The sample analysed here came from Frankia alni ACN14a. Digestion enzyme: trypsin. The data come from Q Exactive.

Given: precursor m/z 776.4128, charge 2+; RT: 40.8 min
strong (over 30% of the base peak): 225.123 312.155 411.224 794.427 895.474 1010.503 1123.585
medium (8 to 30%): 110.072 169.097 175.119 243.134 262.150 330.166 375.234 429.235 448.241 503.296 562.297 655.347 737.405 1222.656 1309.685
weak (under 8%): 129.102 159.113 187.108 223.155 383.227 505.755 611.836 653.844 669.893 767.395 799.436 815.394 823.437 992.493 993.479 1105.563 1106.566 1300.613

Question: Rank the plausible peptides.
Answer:
#1 [+42.0106]-TVSVIDTGPHQISR (99%)

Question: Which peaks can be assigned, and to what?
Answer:
312.155: b3-18
1123.585: y10
1010.503: y9
411.224: b4-18
895.474: y8
225.123: b2-18
794.427: y7
330.166: b3
737.405: y6
448.241: y8(2+)
1309.685: y12
175.119: y1
562.297: y10(2+)
1222.656: y11
243.134: b2
429.235: b4
110.072: H immonium
262.150: y2
655.347: y12(2+)
169.097: int(VS-18)
375.234: y3
503.296: y4
187.108: int(VS)
159.113: int(VS-28)
505.755: y9(2+)
611.836: y11(2+)
1106.566: y10-17
992.493: y9-18
993.479: y9-17

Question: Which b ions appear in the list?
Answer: b2, b3 and b4.

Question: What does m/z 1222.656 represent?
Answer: The peak at m/z 1222.656 is assigned to y11, which represents the last 11 residues (VIDTGPHQISR), charge 1+.

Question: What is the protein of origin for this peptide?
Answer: Dimethyladenosine transferase (FRAAL4043, Q0RII3), residues 2 to 15.

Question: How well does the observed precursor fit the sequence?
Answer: The calculated m/z equals 776.4099; accordingly, the error equals +3.7 ppm.